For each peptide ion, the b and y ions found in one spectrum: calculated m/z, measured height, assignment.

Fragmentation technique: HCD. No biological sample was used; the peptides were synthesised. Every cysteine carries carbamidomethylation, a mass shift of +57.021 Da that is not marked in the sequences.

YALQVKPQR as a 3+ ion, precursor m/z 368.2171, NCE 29
755.452,281 <y6>;
627.394,823 <y5>;
528.325,507 <y4>;
476.250,10 <b4>;
470.290,577 <y8²⁺>;
434.772,537 <y7²⁺>;
400.230,1000 <y3>;
378.230,221 <y6²⁺>;
348.192,13 <b3>;
314.200,65 <y5²⁺>;
303.178,41 <y2>;
264.666,37 <y4²⁺>;
235.108,177 <b2>;
200.619,34 <y3²⁺>;
175.119,171 <y1>

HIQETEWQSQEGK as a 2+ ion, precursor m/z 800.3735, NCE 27
1462.681,131 <y12>;
1453.634,37 <b12>;
1396.613,154 <b11>;
1349.597,860 <y11>;
1267.570,84 <b10>;
1221.538,238 <y10>;
1139.512,45 <b9>;
1092.496,159 <y9>;
1052.480,175 <b8>;
991.448,86 <y8>;
924.421,83 <b7>;
862.405,170 <y7>;
738.342,161 <b6>;
731.844,33 <y12²⁺>;
727.321,21 <b12²⁺>;
698.810,39 <b11²⁺>;
676.326,103 <y6>;
675.302,22 <y11²⁺>;
609.299,55 <b5>;
570.259,24 <b9²⁺>;
548.267,239 <y5>;
526.743,26 <b8²⁺>;
508.251,117 <b4>;
461.235,65 <y4>;
379.209,103 <b3>;
333.177,128 <y3>;
251.150,1000 <b2>;
204.134,204 <y2>;
147.113,38 <y1>

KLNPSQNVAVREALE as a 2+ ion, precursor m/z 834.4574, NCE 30
1539.812,48 <y14>;
1426.729,234 <y13>;
1312.686,1000 <y12>;
1215.633,158 <y11>;
1128.601,128 <y10>;
1051.589,50 <b10>;
1000.542,289 <y9>;
952.521,45 <b9>;
886.499,156 <y8>;
881.484,66 <b8>;
787.431,436 <y7>;
782.416,31 <b7>;
760.931,299 <b14²⁺>;
716.394,128 <y6>;
713.868,199 <y13²⁺>;
704.389,233 <b13²⁺>;
668.870,74 <b12²⁺>;
668.373,58 <b6>;
656.846,284 <y12²⁺>;
617.325,255 <y5>;
604.349,68 <b11²⁺>;
453.282,19 <b4>;
441.246,11 <b8²⁺>;
356.229,571 <b3>;
261.145,84 <y2>;
242.186,145 <b2>;
148.060,54 <y1>

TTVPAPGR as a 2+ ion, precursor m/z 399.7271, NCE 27
697.399,5 <y7>;
596.352,109 <y6>;
497.283,1000 <y5>;
400.230,69 <y4>;
329.193,82 <y3>;
302.171,5 <b3>;
298.679,47 <y6²⁺>;
249.145,228 <y5²⁺>;
203.103,111 <b2>